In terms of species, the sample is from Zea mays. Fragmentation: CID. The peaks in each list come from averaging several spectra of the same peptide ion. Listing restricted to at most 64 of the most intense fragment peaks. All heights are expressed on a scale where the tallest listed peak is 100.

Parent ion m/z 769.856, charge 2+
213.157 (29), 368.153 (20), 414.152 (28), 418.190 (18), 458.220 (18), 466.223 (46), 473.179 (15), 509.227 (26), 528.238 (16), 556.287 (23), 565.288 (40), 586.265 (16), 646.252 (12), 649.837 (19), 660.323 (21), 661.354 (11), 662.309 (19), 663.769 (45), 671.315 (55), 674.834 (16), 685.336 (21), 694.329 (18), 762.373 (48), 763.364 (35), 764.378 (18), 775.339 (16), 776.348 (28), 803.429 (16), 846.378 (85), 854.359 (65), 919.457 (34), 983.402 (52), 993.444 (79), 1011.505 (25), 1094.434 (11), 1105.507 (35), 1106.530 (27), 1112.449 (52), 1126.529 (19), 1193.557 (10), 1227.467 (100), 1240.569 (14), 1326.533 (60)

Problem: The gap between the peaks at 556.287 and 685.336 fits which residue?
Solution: Subtraction gives 129.049, which matches the residue mass of glutamate (E) (129.043).

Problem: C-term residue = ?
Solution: K = lysine.

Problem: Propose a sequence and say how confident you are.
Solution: VLVDEEC(cam)EVFGDK
Conf.: near certain
Next best: nothing close

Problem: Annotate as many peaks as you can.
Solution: 213.16 = b2; 466.22 = y4; 473.18 = internal VDEE; 556.29 = b5; 565.29 = y5; 663.77 = y11 2+; 685.34 = b6; 694.33 = y6; 854.36 = y7; 983.40 = y8; 1094.43 = y9-H2O; 1112.45 = y9; 1227.47 = y10; 1326.53 = y11

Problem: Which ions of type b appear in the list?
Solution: b2, b5 and b6.

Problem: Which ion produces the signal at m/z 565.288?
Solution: The ion y5 gives the peak at m/z 565.288; it corresponds to the last 5 residues (VFGDK), charge 1+.

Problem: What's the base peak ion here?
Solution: mz=1227.467; ion=y10; description=the last 10 residues (DEECEVFGDK), charge 1+

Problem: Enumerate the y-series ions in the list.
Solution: y4, y5, y6, y7, y8, y9, y10 and y11.